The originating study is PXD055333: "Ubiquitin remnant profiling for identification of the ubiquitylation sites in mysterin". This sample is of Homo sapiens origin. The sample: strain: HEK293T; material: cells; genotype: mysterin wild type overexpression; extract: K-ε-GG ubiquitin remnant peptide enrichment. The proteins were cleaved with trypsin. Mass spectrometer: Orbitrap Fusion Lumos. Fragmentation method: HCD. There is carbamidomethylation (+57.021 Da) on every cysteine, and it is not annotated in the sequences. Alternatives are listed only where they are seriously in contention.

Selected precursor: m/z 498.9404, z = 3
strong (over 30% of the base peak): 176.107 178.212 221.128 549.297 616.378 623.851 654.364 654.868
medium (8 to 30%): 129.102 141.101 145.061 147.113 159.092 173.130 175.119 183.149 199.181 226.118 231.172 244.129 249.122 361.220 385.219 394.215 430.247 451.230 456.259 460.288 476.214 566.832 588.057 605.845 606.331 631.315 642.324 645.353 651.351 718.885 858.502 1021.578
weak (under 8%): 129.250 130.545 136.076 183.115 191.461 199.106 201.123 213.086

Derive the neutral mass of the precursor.
1493.799 Da; that is (m/z − 1.00728) times 3.

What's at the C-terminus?
Arginine [R].

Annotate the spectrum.
175.119 (y1) | 361.220 (y3) | 460.288 (y4) | 616.378 (y6) | 858.502 (y7) | 1021.578 (y8) | 623.851 (y10^2+) | 249.122 (b2) | 221.128 (a2) | 631.315 (int. PQYK[+114.0429]) | 136.076 (Y immonium)

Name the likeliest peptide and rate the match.
FTPQYK[+114.0429]GVVSVR - confident

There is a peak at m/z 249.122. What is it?
The ion b2 accounts for m/z 249.122: the first 2 residues (FT), charge 1+.